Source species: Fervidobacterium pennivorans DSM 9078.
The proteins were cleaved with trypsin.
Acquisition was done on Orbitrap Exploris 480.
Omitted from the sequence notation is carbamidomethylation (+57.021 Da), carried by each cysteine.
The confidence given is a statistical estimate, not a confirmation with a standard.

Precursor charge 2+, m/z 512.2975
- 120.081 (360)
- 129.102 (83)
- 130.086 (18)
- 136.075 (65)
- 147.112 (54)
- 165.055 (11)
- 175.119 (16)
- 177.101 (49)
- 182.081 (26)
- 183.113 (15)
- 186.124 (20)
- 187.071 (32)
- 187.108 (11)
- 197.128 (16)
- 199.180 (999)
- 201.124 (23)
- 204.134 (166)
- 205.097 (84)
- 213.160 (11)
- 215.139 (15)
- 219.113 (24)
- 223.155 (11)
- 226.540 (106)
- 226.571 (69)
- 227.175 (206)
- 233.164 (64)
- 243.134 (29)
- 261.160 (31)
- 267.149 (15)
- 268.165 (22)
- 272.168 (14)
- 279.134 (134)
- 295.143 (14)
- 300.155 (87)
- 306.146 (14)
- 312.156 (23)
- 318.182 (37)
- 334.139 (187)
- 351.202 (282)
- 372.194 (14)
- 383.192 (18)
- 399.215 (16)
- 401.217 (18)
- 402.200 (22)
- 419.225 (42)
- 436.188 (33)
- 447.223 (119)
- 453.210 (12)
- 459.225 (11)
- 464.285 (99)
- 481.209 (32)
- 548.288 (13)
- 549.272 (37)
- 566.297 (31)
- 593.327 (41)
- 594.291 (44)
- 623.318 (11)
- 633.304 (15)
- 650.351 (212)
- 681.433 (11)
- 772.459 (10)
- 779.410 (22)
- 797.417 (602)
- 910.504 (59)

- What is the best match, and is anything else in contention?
  LIFGELFGK
Estimated confidence: 99%

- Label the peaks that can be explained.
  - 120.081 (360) [imm(F)]
- 129.102 (83) [y1-H2O]
- 130.086 (18) [y1-NH3]
- 136.075 (65) [?]
- 147.112 (54) [y1]
- 165.055 (11) [?]
- 175.119 (16) [?]
- 177.101 (49) [int. FG-CO]
- 182.081 (26) [?]
- 183.113 (15) [?]
- 186.124 (20) [y2-H2O]
- 187.071 (32) [int. GE]
- 187.108 (11) [y2-NH3]
- 197.128 (16) [?]
- 199.180 (999) [a2]
- 201.124 (23) [?]
- 204.134 (166) [y2]
- 205.097 (84) [int. FG]
- 213.160 (11) [?]
- 215.139 (15) [int. EL-CO]
- 219.113 (24) [?]
- 223.155 (11) [?]
- 226.540 (106) [?]
- 226.571 (69) [?]
- 227.175 (206) [b2]
- 233.164 (64) [int. IF-CO]
- 243.134 (29) [int. EL]
- 261.160 (31) [int. IF]
- 267.149 (15) [?]
- 268.165 (22) [?]
- 272.168 (14) [?]
- 279.134 (134) [?]
- 295.143 (14) [?]
- 300.155 (87) [int. GEL]
- 306.146 (14) [?]
- 312.156 (23) [?]
- 318.182 (37) [int. IFG]
- 334.139 (187) [int. FGE]
- 351.202 (282) [y3]
- 372.194 (14) [?]
- 383.192 (18) [?]
- 399.215 (16) [y7^2+]
- 401.217 (18) [?]
- 402.200 (22) [?]
- 419.225 (42) [?]
- 436.188 (33) [?]
- 447.223 (119) [int. IFGE]
- 453.210 (12) [?]
- 459.225 (11) [?]
- 464.285 (99) [y4]
- 481.209 (32) [?]
- 548.288 (13) [?]
- 549.272 (37) [?]
- 566.297 (31) [?]
- 593.327 (41) [y5]
- 594.291 (44) [?]
- 623.318 (11) [?]
- 633.304 (15) [?]
- 650.351 (212) [y6]
- 681.433 (11) [?]
- 772.459 (10) [?]
- 779.410 (22) [y7-H2O]
- 797.417 (602) [y7]
- 910.504 (59) [y8]

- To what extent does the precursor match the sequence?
  Expected m/z 512.2973; deviation +0.4 ppm.

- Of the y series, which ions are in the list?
  y1, y2, y3, y4, y5, y6, y7 and y8.